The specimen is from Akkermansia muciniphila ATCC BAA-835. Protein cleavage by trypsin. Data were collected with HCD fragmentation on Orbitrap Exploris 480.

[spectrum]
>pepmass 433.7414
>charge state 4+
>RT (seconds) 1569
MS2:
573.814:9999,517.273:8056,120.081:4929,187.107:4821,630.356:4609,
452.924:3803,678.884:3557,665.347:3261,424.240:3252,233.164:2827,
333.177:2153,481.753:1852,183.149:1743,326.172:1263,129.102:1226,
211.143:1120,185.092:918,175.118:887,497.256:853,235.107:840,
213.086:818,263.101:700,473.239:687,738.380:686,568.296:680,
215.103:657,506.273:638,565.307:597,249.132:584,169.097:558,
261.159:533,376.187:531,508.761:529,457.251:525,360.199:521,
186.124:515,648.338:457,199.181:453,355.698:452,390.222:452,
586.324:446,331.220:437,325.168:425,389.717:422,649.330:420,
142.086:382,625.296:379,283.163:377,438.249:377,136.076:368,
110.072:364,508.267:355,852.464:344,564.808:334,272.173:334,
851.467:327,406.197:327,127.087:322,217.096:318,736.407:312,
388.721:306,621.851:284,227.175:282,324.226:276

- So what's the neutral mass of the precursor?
  The m/z less the proton mass (1.00728), all multiplied by 4, is 1730.936 Da.

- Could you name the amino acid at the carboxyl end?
  Arginine (R).

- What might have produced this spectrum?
  LFDPLIADAKTSERR
ID confidence: high, 99%
Other possibilities: none close

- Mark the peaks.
  120.081: imm. F, 175.118: y1, 183.149: int PL-28, 185.092: int DP-28, 199.181: int LI-28, 211.143: int PL, 213.086: int DP, 227.175: int LI, 233.164: a2, 235.107: int FD-28, 261.159: b2, 263.101: int FD, 283.163: y7^3, 324.226: int PLI, 326.172: int DPL, 331.220: y2, 376.187: b3, 388.721: y6^2, 424.240: y7^2, 452.924: y12^3, 473.239: b4, 481.753: y8^2, 508.267: y9-18^2, 508.761: y9-17^2, 517.273: y9^2, 564.808: y10-18^2, 565.307: y10-17^2, 573.814: y10^2, 586.324: b5, 630.356: y11^2, 648.338: y5, 678.884: y12^2
Probably mixed in: DVFGKEYLLPAHQGR (4+, m/z 433.23): 215.103: b2, 360.199: y3, 497.256: y4, 568.296: y5, 665.347: y6